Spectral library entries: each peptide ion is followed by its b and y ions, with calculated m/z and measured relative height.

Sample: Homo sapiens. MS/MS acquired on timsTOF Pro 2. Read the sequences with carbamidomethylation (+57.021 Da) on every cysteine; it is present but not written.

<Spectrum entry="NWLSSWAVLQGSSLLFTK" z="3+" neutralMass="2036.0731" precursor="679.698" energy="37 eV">
<Mz>301.130 395.229 414.214 490.774 774.357 795.461 845.394 852.483 944.462 980.541 1093.625</Mz>
<h>76 48 50 100 73 52 59 62 55 48 35</h>
<ann>"b2" "y3" "b3" "y9++" "b6" "y7" "b7" "y8" "b8" "y9" "y10"</ann>
</Spectrum>

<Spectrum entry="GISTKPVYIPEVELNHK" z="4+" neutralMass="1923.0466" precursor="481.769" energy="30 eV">
<Mz>284.172 342.208 398.215 483.256 511.299 593.329 640.341 683.409 739.410 846.472 868.452 959.556 965.505</Mz>
<h>52 43 44 92 38 25 100 40 13 26 32 27 47</h>
<ann>"y2" "b7++" "y3" "y8++" "y4" "b11++" "y5" "b7" "y6" "b8" "y7" "b9" "y8"</ann>
</Spectrum>

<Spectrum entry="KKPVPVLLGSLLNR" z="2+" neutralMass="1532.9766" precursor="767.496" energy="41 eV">
<Mz>257.197 354.250 453.318 515.330 602.362 659.383 762.524 772.468 885.552 984.620 1081.673 1180.741 1245.829 1277.794 1405.889</Mz>
<h>65 60 32 47 54 53 40 90 51 42 100 42 6 86 26</h>
<ann>"b2" "b3" "b4" "y4" "y5" "y6" "b7" "y7" "y8" "y9" "y10" "y11" "b12" "y12" "y13"</ann>
</Spectrum>

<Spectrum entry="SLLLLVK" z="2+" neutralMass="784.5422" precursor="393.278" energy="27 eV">
<Mz>246.181 314.207 359.265 472.349 585.433 698.517</Mz>
<h>41 51 51 31 100 43</h>
<ann>"y2" "b3" "y3" "y4" "y5" "y6"</ann>
</Spectrum>

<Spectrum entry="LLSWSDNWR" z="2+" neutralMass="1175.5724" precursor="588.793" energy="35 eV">
<Mz>227.175 314.207 361.198 475.241 590.268 677.300 816.389 863.379 950.411 1063.496</Mz>
<h>21 13 16 19 25 86 8 40 100 25</h>
<ann>"b2" "b3" "y2" "y3" "y4" "y5" "b7" "y6" "y7" "y8"</ann>
</Spectrum>

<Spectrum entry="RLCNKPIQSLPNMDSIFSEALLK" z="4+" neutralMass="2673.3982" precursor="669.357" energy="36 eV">
<Mz>270.192 373.281 385.211 404.234 441.753 444.318 544.266 549.298 573.361 605.840 654.366 660.393 672.361 684.347 711.388 807.461 834.421 877.937 882.498 920.545 934.479 1007.577 1010.556 1097.588 1122.604 1151.570 1210.672</Mz>
<h>43 34 30 44 36 29 27 32 40 69 10 52 38 18 53 100 38 40 25 22 18 20 13 23 13 23 23</h>
<ann>"b2" "y3" "b6++" "y7++" "b7++" "y4" "b4" "b9++" "y5" "b10++" "b11++" "y6" "b5" "y12++" "b12++" "y7" "b14++" "b15++" "b7" "y8" "b16++" "y9" "b8" "b9" "y10" "b20++" "b10"</ann>
</Spectrum>

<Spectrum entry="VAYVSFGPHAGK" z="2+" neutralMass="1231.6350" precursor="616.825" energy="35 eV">
<Mz>412.230 433.245 509.283 520.277 566.305 713.373 724.366 800.405 899.473 1062.537 1133.574</Mz>
<h>33 32 32 47 35 35 23 100 25 23 31</h>
<ann>"y4" "b4" "y5" "b5" "y6" "y7" "b7" "y8" "y9" "y10" "y11"</ann>
</Spectrum>

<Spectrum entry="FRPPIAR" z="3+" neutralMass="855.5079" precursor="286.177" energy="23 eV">
<Mz>246.156 304.177 355.227 359.240 401.230 456.293 553.346 682.404</Mz>
<h>62 98 100 68 62 57 46 7</h>
<ann>"y2" "b2" "y6++" "y3" "b3" "y4" "y5" "b6"</ann>
</Spectrum>

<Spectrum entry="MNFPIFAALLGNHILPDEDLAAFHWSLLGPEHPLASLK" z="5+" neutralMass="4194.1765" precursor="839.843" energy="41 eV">
<Mz>246.091 260.197 383.235 393.159 490.212 765.462 774.433 821.401 842.962 894.504 952.015 987.533 991.557 1048.579 1101.589 1161.663 1272.150 1274.747 1547.858</Mz>
<h>20 68 51 55 42 32 57 38 43 59 100 62 27 39 35 33 82 21 41</h>
<ann>"b2" "y2" "y7++" "b3" "b4" "y7" "y14++" "b7" "y15++" "y8" "y17++" "y18++" "y9" "y10" "y20++" "y11" "y23++" "y12" "y14"</ann>
</Spectrum>

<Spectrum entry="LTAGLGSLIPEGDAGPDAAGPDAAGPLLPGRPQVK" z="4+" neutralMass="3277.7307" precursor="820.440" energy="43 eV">
<Mz>343.198 391.238 552.848 581.359 627.394 652.396 713.419 758.436 781.468 786.946 822.465 826.503 857.984 894.552 915.497 964.023 992.534 1028.053 1114.077 1161.710 1227.125 1232.747</Mz>
<h>50 48 67 33 58 59 39 67 36 100 28 63 66 73 58 55 34 26 26 29 41 27</h>
<ann>"b4" "y7++" "y10++" "y11++" "y5" "y13++" "b8" "y15++" "y7" "y16++" "y17++" "b9" "y18++" "y8" "y19++" "y20++" "y21++" "y22++" "y24++" "y11" "y26++" "y12"</ann>
</Spectrum>